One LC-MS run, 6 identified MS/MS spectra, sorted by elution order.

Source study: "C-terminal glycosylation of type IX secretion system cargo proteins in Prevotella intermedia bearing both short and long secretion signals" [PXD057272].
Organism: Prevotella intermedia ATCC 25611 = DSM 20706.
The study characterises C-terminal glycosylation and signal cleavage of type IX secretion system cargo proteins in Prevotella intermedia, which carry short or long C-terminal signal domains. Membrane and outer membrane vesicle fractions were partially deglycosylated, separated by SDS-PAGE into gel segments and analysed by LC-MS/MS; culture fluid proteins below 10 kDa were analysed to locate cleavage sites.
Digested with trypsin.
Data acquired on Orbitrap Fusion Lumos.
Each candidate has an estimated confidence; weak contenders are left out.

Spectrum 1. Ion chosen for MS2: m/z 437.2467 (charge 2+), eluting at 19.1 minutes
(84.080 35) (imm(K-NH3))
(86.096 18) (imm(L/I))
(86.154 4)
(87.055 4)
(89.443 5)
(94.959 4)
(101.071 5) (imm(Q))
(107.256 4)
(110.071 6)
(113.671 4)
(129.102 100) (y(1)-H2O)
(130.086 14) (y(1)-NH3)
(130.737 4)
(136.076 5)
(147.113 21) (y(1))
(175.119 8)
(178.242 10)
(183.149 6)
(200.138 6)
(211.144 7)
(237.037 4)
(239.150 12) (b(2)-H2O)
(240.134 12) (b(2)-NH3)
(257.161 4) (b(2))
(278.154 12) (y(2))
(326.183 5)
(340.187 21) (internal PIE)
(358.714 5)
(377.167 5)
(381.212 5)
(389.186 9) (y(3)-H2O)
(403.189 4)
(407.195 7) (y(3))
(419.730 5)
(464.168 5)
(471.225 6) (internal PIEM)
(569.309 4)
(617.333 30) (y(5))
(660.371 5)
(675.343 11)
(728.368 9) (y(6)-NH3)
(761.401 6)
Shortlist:
1) KQPIEMK	high
Monoisotopic mass: 872.4790 Da; Species: Prevotella intermedia; Neutral mass: 872.479 Da

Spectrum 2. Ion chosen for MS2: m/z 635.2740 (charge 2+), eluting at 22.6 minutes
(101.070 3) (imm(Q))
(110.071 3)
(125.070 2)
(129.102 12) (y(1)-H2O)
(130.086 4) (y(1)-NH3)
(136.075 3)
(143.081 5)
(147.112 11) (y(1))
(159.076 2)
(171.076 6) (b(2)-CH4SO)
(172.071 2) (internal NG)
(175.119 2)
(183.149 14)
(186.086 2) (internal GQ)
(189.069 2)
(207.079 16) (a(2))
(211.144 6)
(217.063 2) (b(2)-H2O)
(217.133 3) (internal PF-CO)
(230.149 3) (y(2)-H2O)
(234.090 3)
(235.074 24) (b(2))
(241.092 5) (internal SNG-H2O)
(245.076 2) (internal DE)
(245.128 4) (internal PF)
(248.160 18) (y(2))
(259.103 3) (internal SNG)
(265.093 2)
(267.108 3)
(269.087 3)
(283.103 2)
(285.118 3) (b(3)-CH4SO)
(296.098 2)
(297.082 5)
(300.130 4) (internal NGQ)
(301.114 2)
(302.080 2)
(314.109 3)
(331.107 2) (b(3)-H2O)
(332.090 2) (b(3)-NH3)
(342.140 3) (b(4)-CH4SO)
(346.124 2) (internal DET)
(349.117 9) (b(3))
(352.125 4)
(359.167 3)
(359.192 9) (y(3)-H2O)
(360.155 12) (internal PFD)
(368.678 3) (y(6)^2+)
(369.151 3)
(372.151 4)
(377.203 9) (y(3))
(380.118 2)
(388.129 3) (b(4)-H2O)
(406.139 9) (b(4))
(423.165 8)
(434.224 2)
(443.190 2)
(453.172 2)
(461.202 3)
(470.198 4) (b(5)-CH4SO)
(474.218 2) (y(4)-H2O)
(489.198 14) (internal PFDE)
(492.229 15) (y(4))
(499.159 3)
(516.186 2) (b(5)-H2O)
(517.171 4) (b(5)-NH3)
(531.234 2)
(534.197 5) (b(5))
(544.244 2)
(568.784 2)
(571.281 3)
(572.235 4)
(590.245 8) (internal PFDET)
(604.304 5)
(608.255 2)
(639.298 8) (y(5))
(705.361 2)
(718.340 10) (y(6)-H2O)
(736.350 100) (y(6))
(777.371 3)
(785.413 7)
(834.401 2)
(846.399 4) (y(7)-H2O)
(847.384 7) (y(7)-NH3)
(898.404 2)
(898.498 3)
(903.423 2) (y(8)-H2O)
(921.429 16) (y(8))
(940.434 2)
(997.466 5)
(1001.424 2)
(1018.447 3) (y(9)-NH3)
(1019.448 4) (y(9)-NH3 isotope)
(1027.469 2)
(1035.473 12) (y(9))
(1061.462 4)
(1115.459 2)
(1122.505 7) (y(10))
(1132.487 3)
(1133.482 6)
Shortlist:
1) M[Oxidation]SNGQPFDETK	high
Monoisotopic mass: 1268.5343 Da; Neutral mass: 1268.533 Da
Another precursor seems to contribute: GENAITLHEGTK/2 at m/z 635.32, with b(3) 301.114, b(4) 372.151, y(4) 434.224, y(5) 571.281, y(7) 785.413, y(8) 898.498

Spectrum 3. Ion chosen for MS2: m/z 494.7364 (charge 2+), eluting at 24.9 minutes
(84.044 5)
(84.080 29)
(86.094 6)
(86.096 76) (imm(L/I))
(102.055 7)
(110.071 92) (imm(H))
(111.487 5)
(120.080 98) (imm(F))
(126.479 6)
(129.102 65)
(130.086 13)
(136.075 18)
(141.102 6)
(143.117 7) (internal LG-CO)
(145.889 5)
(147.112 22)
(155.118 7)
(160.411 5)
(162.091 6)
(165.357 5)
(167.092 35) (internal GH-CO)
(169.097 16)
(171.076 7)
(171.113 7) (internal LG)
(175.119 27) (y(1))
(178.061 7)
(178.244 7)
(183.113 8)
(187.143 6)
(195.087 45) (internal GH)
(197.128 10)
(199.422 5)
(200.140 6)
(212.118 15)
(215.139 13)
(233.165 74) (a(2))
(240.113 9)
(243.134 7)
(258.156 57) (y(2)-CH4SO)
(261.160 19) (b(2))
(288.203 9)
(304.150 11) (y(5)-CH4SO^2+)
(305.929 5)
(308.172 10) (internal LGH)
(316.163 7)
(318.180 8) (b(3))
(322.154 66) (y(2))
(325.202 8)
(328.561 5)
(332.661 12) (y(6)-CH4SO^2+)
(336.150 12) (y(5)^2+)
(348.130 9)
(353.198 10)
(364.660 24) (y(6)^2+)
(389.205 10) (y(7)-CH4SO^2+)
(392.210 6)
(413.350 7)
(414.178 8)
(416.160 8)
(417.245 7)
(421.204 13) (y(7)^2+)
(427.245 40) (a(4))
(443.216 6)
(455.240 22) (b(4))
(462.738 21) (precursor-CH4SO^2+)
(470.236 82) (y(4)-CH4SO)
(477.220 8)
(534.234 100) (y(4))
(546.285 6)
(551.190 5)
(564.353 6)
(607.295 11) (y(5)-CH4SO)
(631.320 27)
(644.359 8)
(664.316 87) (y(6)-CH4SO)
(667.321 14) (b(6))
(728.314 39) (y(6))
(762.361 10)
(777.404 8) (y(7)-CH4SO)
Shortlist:
1) FLGHPDM[Oxidation]R	high
Monoisotopic mass: 987.4596 Da; Neutral mass: 987.458 Da

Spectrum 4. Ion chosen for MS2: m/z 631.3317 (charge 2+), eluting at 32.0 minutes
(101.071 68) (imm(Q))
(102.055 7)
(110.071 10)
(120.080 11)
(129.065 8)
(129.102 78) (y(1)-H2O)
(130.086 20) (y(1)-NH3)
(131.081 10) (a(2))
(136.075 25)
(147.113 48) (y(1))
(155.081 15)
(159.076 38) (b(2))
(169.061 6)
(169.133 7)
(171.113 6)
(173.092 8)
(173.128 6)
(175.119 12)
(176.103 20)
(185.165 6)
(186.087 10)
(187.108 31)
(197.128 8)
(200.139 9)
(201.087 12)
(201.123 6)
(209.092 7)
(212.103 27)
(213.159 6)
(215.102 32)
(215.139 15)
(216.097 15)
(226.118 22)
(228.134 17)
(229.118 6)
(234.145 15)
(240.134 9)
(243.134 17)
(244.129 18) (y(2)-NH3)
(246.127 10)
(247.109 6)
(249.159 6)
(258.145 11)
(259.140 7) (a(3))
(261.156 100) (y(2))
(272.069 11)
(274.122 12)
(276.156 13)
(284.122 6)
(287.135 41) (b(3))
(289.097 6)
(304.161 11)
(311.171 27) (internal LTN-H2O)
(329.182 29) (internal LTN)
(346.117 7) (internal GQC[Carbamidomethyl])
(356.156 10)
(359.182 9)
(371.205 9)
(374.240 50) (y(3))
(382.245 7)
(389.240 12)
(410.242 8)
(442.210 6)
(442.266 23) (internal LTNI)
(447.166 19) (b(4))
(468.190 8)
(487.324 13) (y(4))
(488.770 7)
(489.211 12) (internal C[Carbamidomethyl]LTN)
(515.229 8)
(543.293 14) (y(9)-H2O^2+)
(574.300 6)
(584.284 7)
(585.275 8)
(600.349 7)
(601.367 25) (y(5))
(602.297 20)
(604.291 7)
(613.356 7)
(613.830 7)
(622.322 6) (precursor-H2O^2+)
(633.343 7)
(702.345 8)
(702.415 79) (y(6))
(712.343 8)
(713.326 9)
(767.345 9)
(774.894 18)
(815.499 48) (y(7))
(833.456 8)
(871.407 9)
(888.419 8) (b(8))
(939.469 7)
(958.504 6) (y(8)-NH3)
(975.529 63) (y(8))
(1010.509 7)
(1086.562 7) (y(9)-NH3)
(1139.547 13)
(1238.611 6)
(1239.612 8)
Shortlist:
1) TGQC[Carbamidomethyl]LTNIINK	high
Monoisotopic mass: 1260.6496 Da; Species: Prevotella intermedia; Neutral mass: 1260.649 Da

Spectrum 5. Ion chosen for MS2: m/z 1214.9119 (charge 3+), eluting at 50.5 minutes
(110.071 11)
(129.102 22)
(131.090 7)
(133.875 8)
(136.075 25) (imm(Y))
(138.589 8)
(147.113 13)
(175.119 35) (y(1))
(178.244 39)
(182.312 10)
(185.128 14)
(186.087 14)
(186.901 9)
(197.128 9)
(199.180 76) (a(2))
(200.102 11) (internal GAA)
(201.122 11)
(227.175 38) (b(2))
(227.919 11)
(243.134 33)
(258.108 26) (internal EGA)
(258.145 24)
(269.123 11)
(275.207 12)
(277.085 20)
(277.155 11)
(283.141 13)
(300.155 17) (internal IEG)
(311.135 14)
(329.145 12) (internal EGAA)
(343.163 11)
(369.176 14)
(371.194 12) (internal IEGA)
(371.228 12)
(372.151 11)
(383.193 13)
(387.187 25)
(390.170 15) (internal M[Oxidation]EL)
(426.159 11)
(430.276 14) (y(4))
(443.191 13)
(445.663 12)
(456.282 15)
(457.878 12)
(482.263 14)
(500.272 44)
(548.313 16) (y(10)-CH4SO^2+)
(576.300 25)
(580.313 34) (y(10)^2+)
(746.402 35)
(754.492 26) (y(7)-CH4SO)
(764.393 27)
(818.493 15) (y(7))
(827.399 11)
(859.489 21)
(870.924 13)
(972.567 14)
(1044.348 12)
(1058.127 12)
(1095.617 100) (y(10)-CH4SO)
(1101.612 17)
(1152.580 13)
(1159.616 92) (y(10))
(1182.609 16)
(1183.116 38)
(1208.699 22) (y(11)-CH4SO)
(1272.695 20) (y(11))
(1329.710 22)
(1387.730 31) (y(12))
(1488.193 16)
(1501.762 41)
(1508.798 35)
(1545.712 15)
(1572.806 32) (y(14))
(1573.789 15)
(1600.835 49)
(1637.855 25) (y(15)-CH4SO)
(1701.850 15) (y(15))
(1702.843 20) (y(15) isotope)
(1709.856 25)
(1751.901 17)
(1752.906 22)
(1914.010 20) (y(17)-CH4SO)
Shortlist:
1) LIEGAANYDDDVM[Oxidation]ELYLEGQDIPEDKLM[Oxidation]AAIR	fairly high
Monoisotopic mass: 3641.7117 Da; Species: Prevotella intermedia; Neutral mass: 3641.714 Da

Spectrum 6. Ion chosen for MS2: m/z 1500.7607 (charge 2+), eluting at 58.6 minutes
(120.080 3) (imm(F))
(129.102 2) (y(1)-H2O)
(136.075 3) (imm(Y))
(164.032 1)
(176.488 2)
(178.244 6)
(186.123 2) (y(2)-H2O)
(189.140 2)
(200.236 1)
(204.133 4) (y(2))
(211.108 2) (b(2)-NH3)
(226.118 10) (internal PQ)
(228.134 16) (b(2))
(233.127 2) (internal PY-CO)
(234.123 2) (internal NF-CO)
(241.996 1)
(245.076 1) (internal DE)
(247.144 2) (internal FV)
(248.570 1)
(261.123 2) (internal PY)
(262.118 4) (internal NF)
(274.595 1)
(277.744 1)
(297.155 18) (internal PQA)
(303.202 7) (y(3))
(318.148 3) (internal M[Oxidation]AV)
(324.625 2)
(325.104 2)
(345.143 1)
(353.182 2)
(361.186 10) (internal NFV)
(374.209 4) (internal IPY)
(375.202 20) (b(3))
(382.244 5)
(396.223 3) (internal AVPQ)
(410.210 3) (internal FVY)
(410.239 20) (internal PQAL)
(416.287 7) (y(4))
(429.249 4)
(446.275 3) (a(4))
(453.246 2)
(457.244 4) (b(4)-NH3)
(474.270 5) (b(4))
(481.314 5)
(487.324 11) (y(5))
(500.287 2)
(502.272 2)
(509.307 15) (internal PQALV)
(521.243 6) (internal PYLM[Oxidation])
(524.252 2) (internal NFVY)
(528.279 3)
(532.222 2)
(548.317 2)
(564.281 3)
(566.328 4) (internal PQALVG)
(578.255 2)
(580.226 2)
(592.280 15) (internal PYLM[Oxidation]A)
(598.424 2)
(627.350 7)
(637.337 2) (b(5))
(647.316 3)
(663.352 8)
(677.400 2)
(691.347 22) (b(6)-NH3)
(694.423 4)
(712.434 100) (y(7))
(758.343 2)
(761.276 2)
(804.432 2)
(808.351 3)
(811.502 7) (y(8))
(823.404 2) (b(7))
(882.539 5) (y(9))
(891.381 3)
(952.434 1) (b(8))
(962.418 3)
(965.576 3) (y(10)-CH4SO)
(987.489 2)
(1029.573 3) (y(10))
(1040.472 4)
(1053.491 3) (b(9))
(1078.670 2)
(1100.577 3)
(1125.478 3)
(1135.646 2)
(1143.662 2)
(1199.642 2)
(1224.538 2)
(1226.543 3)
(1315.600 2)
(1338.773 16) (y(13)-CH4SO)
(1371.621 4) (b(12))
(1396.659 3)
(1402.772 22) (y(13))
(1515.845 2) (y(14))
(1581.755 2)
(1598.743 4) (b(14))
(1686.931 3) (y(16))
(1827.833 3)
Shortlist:
1) LNFVYADETFNGNIPYLM[Oxidation]AVPQALVGK	high
Monoisotopic mass: 2999.5103 Da; Neutral mass: 2999.507 Da